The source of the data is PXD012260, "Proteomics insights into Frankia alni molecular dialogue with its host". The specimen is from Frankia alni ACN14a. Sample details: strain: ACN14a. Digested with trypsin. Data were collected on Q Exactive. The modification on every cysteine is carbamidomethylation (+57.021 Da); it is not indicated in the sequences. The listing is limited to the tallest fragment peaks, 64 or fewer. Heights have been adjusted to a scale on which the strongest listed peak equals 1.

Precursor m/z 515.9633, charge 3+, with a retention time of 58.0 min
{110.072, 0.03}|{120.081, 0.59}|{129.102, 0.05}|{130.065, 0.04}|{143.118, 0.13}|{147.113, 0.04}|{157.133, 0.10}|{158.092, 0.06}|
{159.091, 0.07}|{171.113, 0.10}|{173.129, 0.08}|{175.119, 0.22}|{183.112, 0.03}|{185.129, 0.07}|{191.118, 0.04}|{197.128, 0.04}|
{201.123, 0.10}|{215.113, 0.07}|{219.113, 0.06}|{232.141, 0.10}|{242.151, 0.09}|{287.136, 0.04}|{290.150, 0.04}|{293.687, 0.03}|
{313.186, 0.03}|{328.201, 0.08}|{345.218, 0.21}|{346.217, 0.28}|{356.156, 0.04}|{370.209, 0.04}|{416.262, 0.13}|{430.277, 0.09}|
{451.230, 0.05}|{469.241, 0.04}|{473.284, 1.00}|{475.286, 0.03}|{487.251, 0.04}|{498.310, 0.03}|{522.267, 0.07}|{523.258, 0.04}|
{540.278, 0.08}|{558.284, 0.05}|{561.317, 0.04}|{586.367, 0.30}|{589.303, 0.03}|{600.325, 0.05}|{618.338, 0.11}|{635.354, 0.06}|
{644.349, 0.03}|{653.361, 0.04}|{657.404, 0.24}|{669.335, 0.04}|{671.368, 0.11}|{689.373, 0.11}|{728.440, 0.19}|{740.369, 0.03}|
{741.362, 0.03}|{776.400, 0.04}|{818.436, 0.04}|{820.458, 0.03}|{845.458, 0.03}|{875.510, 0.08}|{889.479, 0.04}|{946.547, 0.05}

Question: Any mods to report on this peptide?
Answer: No, there is none to report.

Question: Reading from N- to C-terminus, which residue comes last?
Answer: That is arginine (R).

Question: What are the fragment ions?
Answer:
- imm F, 120.081
- internal LG-CO, 143.118
- internal AL-CO, 157.133
- y(1)-NH3, 158.092
- internal LG, 171.113
- a(2), 173.129
- y(1), 175.119
- b(2)-H2O, 183.112
- internal AL, 185.129
- internal AF-CO, 191.118
- b(2), 201.123
- y(2)-NH3, 215.113
- internal AF, 219.113
- y(2), 232.141
- internal GAL, 242.151
- internal TGGA, 287.136
- internal AFA, 290.150
- y(6)²⁺, 293.687
- internal GALA, 313.186
- y(3)-NH3, 328.201
- y(4), 416.262
- b(6)-H2O, 469.241
- y(5), 473.284
- b(6), 487.251
- y(6), 586.367
- b(8)-H2O, 653.361
- y(7), 657.404
- b(8), 671.368
- y(8), 728.440
- b(9), 818.436
- y(9), 875.510
- b(10), 889.479
- y(10), 946.547

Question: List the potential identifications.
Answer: ISTGGALAFAALGALGR, probability 99%